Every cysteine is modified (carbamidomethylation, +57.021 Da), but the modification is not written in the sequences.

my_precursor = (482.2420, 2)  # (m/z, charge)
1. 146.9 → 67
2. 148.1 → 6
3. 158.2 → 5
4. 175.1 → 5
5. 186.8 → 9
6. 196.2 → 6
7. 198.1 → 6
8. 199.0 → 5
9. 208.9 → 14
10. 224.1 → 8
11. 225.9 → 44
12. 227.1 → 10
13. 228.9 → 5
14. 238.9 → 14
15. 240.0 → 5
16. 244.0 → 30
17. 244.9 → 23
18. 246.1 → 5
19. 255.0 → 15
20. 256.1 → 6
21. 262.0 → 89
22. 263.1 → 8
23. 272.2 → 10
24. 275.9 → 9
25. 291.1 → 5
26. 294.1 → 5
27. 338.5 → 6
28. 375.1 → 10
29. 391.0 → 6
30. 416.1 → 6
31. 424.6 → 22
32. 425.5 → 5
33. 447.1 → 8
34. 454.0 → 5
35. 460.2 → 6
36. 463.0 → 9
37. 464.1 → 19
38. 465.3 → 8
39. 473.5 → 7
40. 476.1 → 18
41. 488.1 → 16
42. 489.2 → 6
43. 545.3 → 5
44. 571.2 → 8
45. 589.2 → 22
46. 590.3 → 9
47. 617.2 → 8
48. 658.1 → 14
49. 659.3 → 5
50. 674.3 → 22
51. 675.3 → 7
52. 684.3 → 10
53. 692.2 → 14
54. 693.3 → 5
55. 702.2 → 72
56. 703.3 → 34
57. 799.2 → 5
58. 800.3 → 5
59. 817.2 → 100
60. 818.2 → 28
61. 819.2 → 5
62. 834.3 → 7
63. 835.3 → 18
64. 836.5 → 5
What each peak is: 146.9 (y1 +K) | 262.0 (y2 +D) | 375.1 (y3 +I) | 476.1 (y4 +T) | 238.9 (y4++) | 692.2 (y6 +SE) | 424.6 (y7++ +R) | 488.1 (b4) | 589.2 (b5 +T) | 702.2 (b6 +I) | 817.2 (b7 +D) | 255.0 (b2-NH3) | 571.2 (b5-H2O) | 684.3 (b6-H2O) | 799.2 (b7-H2O) | 244.0 (a2) | 674.3 (y6-H2O or a6) | 489.2 (b4 13C) | 590.3 (b5 13C) | 693.3 (y6 13C) | 703.3 (b6 13C) | 818.2 (b7 13C)
Call: DRSETIDK [99%]
Modifications: none; Chemical formula: C38H66N12O17; Calculated mass: 962.4669 Da; Precursor mass error: +2.7 ppm; Cleavages seen: 6 of 7; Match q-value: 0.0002; Order not shown by the fragments: S3-E4

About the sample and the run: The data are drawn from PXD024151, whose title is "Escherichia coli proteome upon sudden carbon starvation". Species of origin: Escherichia coli. Cleaved with trypsin. Setup: LTQ Orbitrap Elite, CID. Fragments were measured at unit resolution, so match them within 0.5 m/z.